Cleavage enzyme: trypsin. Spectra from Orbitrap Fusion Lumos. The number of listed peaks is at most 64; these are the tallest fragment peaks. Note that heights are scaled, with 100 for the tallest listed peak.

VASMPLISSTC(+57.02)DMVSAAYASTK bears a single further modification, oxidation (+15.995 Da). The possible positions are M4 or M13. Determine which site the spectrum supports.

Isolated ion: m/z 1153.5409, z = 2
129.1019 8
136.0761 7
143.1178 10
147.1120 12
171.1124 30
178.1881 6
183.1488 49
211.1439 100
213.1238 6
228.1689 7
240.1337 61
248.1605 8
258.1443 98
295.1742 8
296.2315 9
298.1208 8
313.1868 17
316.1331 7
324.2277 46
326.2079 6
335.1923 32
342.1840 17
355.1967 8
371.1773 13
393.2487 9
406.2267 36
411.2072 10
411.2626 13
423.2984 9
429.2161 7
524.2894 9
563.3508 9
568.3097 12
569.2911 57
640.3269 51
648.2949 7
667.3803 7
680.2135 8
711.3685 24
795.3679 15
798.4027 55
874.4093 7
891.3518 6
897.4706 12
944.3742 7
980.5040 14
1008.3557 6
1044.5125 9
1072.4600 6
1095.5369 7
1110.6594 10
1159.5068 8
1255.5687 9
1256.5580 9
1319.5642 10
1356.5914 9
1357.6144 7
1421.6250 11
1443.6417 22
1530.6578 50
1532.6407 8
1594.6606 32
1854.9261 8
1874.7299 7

Judged by y10+ at 1044.5125, y12+ at 1319.5642 and y15+ at 1594.6606, the fit is to M13 and not to M4. The modified residue is M13: VASMPLISSTC(+57.02)DM(+15.99)VSAAYASTK.

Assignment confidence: 99%
Peaks accounted for:
internal PL: 211.1439
b3+: 258.1443
b3-H2O+: 240.1337
y5+: 569.2911
y8+: 798.4027
y6+: 640.3269
internal PL-CO: 183.1488
internal PLI: 324.2277
y4+: 406.2267
y3+: 335.1923
y15+: 1594.6606
b2+: 171.1124
y7+: 711.3685
y14-CH4SO+: 1443.6417
internal MPL: 342.1840
y10-CH4SO+: 980.5040
internal PLIS: 411.2626
b4-H2O+: 371.1773
y9+: 897.4706
y1+: 147.1120
y12+: 1319.5642
a2+: 143.1178
y10+: 1044.5125
y1-H2O+: 129.1019
internal SMP-H2O: 298.1208
y2+: 248.1605
y11+: 1159.5068
Imm-Y: 136.0761
internal SMPL: 429.2161
internal SMP: 316.1331